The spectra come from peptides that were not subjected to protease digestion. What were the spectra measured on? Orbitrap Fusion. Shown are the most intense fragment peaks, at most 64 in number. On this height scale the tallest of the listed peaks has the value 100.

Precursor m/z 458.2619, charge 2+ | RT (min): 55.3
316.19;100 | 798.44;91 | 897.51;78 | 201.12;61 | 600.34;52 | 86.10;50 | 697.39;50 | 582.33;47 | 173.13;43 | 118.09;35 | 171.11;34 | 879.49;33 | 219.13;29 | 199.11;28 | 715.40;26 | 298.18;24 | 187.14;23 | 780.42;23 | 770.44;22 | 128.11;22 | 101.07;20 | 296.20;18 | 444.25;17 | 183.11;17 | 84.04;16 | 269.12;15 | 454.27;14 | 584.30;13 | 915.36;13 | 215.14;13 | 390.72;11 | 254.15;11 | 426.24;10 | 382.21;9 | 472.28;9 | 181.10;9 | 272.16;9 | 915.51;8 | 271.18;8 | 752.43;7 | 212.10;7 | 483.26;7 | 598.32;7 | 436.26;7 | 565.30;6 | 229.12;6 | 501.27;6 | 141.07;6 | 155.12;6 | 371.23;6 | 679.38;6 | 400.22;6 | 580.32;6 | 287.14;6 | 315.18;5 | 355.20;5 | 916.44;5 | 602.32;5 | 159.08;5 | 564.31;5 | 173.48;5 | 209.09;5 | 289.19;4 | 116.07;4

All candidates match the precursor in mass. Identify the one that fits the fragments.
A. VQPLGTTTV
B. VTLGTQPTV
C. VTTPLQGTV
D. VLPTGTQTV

B, sequence VTLGTQPTV.

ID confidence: confident, 99%
Peaks accounted for: 316.19 [y3+] | 798.44 [b8+] | 201.12 [b2+] | 600.34 [b6+] | 86.10 [imm L/I] | 697.39 [b7+] | 582.33 [b6-H2O+] | 173.13 [a2+] | 118.09 [y1+] | 171.11 [int LG] | 219.13 [y2+] | 199.11 [int PT] | 715.40 [y7+] | 298.18 [y3-H2O+] | 187.14 [int TL-CO] | 780.42 [b8-H2O+] | 770.44 [a8+] | 101.07 [imm Q] | 296.20 [b3-H2O+] | 444.25 [y4+] | 183.11 [b2-H2O+] | 84.04 [imm Q-NH3] | 269.12 [int GTQ-H2O] | 454.27 [b5-H2O+] | 584.30 [y6-H2O+] | 215.14 [int TL] | 254.15 [int TLG-H2O] | 426.24 [y4-H2O+] | 472.28 [b5+] | 181.10 [int PT-H2O] | 272.16 [int TLG] | 915.51 [prec+] | 141.07 [int GT-H2O] | 371.23 [b4+] | 679.38 [b7-H2O+] | 400.22 [int LGTQ] | 287.14 [int GTQ] | 602.32 [y6+] | 159.08 [int GT]